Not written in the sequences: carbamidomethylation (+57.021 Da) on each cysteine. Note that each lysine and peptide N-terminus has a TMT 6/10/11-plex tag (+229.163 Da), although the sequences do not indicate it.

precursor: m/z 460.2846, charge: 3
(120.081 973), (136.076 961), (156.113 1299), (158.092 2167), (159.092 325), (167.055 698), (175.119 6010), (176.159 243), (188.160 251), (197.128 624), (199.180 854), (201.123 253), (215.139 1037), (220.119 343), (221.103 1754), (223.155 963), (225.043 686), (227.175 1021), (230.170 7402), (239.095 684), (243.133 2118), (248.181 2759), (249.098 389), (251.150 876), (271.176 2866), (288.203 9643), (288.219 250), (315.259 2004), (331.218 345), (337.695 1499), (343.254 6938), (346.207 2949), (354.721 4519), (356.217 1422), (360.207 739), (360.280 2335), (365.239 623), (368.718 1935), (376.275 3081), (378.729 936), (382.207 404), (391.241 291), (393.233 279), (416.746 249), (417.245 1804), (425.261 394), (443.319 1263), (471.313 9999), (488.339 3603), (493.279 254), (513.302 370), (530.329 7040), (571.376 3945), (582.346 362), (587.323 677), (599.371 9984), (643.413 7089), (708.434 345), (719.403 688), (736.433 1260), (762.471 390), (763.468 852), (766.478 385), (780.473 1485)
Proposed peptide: LQQHLLEIR
Chance of being right: 0.99
Lower-ranked matches: nothing close
PTMs: only the fixed ones; Molecular formula: C59[13C]4H108N17[15N]O16; Calculated monoisotopic mass: 1377.8295 Da; Explained intensity: 73%; Backbone bonds with an ion: 8 of 8; Measured neutral mass: 1377.832 Da; Residues the ladder does not order: none
Annotation: 175.119 -> y1 | 288.203 -> y2 | 417.245 -> y3 | 530.329 -> y4 | 643.413 -> y5 | 780.473 -> y6 | 343.254 -> b1 | 471.313 -> b2 | 599.371 -> b3 | 736.433 -> b4 | 368.718 -> b4^2 | 425.261 -> b5^2 | 158.092 -> y1-NH3 | 271.176 -> y2-NH3 | 513.302 -> y4-NH3 | 582.346 -> b3-NH3 | 719.403 -> b4-NH3 | 360.207 -> b4-NH3^2 | 416.746 -> b5-NH3^2 | 315.259 -> a1 | 443.319 -> a2 | 571.376 -> a3 | 708.434 -> a4 | 199.180 -> int. LL-CO | 215.139 -> int. LE-CO | 223.155 -> int. HL-CO | 227.175 -> int. LL | 243.133 -> int. LE | 251.150 -> int. HL | 356.217 -> int. LLE | 493.279 -> int. HLLE | 230.170 -> intact tag

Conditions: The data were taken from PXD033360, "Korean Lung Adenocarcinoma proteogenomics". Sample from Homo sapiens. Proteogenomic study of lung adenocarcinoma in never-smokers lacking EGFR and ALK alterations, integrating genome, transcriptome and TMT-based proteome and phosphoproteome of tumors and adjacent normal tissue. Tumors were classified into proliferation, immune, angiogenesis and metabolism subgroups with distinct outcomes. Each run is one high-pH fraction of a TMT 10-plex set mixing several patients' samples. Sample conditions: material: lung tissue; clinical group: never-smoker lung adenocarcinoma without EGFR or ALK alteration; extract: tryptic peptides, high-pH reversed-phase fraction, global proteome; fraction: 7. Digestion protease: trypsin. Instrument: Q Exactive; fragmentation: HCD.